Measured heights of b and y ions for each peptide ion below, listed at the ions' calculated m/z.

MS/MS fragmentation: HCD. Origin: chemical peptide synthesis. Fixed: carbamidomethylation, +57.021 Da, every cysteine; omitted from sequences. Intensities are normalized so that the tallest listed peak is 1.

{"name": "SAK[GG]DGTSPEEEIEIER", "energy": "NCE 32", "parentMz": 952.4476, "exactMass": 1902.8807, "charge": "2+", "MZ": [159.076,175.119,304.162,401.214,417.246,516.241,546.288,572.280,573.263,659.372,674.310,761.342,788.415,873.413,917.457,1046.500,1116.480,1143.553,1230.585,1331.633,1388.654,1503.681], "int": [0.020,0.160,0.090,0.420,0.130,0.150,0.140,0.010,0.030,0.130,0.070,0.090,0.130,0.070,0.140,0.060,0.010,1.000,0.540,0.180,0.510,0.460], "assignment": ["b2","y1","y2","b3","y3","b4","y4","y9++","b5","y5","b6","b7","y6","y14++","y7","y8","b10","y9","y10","y11","y12","y13"]}

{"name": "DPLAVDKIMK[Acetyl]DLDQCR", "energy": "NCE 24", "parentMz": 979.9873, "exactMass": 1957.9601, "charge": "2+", "MZ": [326.171,397.208,463.208,496.277,578.235,611.304,674.839,691.319,806.346,817.405,852.483,873.948,922.474,983.523,1107.492,1220.576,1268.656,1348.671,1463.698,1496.766,1562.766], "int": [0.020,0.080,0.100,0.030,0.020,0.020,0.020,0.070,0.030,0.090,0.060,0.050,1.000,0.020,0.150,0.060,0.030,0.030,0.030,0.030,0.040], "assignment": ["b3","b4","y3","b5","y4","b6","y10++","y5","y6","y13++","b8","y14++","y15++","b9","y8","y9","b11","y10","y11","b13","y12"]}

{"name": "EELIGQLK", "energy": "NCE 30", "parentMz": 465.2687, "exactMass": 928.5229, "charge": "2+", "MZ": [147.113,259.092,260.197,279.684,336.226,372.177,388.255,445.277,558.361,671.445,800.488], "int": [0.120,0.230,0.230,0.030,0.030,0.050,0.040,1.000,0.460,0.310,0.020], "assignment": ["y1","b2","y2","y5++","y6++","b3","y3","y4","y5","y6","y7"]}

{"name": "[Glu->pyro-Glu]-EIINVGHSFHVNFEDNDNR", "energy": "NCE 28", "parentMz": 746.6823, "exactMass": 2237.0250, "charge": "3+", "MZ": [175.119,225.123,289.162,338.207,452.250,518.232,551.319,558.783,608.317,630.274,665.339,703.808,738.873,745.399,762.301,803.394,815.853,844.364,860.908,893.898,909.370,950.920,975.442,979.500,1007.462,1023.413,1116.558,1122.481], "int": [0.120,0.040,0.630,0.270,0.430,0.180,0.220,0.610,0.170,0.120,0.320,0.040,0.240,0.080,0.240,0.080,0.180,1.000,0.060,0.180,0.260,0.300,0.220,0.140,0.060,0.510,0.100,0.170], "assignment": ["y1","b2","y2","b3","b4","y4","b5","b10++","b11++","y10++","b12++","y11++","b13++","b7","y6","b14++","y13++","y14++","b15++","y15++","y7","y16++","b17++","b9","y17++","y8","b10","y9"]}

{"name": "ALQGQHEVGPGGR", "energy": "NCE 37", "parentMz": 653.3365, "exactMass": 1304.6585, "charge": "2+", "MZ": [175.119,185.128,313.187,386.215,404.707,443.236,542.305,561.276,635.326,671.347,764.369,808.406,993.486,1121.545], "int": [0.130,0.230,0.140,0.140,0.260,0.870,0.680,0.120,0.130,0.640,0.160,0.750,1.000,0.240], "assignment": ["y1","b2","b3","y4","y8++","y5","y6","y11++","b6","y7","b7","y8","y10","y11"]}

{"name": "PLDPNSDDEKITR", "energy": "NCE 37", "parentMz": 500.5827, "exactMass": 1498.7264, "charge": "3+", "MZ": [175.119,211.144,259.176,276.167,323.698,326.171,381.211,389.251,423.224,438.725,482.241,517.346,537.267,539.262,587.789,624.299,645.302,646.388,739.326,761.415,854.353,876.442,963.474,983.395,1077.517,1174.570], "int": [0.300,0.230,0.040,0.380,0.040,0.440,0.080,0.570,0.050,0.050,0.130,0.320,0.050,0.230,1.000,0.020,0.140,0.340,0.020,0.350,0.020,0.290,0.640,0.010,0.480,0.100], "assignment": ["y1","b2","y4++","y2","y5++","b3","y6++","y3","b4","y7++","y8++","y4","b5","y9++","y10++","b6","y11++","y5","b7","y6","b8","y7","y8","b9","y9","y10"]}

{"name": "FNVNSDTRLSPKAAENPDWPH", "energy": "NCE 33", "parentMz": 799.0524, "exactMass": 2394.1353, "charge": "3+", "MZ": [156.077,253.130,262.119,361.187,439.209,475.230,554.236,651.289,715.873,751.392,765.331,859.934,872.934,894.374,934.438,960.964,965.411,978.974,1017.985,1036.448,1047.522,1067.519,1072.014,1124.541,1134.554,1261.596,1359.702], "int": [0.720,1.000,0.740,0.070,0.130,0.020,0.020,0.180,0.070,0.040,0.040,0.090,0.040,0.030,0.020,0.040,0.050,0.120,0.100,0.060,0.030,0.050,0.030,0.020,0.140,0.030,0.020], "assignment": ["y1","y2","b2","b3","y3","b4","y4","y5","b13++","b14++","y6","y15++","b16++","y7","b8","y17++","y8","b18++","y18++","y9","b9","y19++","b19++","y20++","b10","y11","b12"]}

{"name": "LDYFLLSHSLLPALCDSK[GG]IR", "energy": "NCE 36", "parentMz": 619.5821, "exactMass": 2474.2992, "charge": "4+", "MZ": [175.119,229.118,288.203,392.182,446.719,467.262,495.258,503.261,530.341,538.774,539.250,587.306,617.373,643.848,732.400,892.431,989.509,1005.515,1076.541,1173.604,1189.625,1286.688,1302.709], "int": [0.150,0.250,0.140,0.070,0.110,0.040,0.020,0.050,0.090,0.020,0.040,0.250,0.570,0.020,0.730,1.000,0.020,0.340,0.420,0.390,0.200,0.030,0.100], "assignment": ["y1","b2","y2","b3","y6++","y11+++","b8++","y7++","y3","b9++","b4","y9++","y4","y10++","y5","y6","b8","y7","b9","y9","b10","y10","b11"]}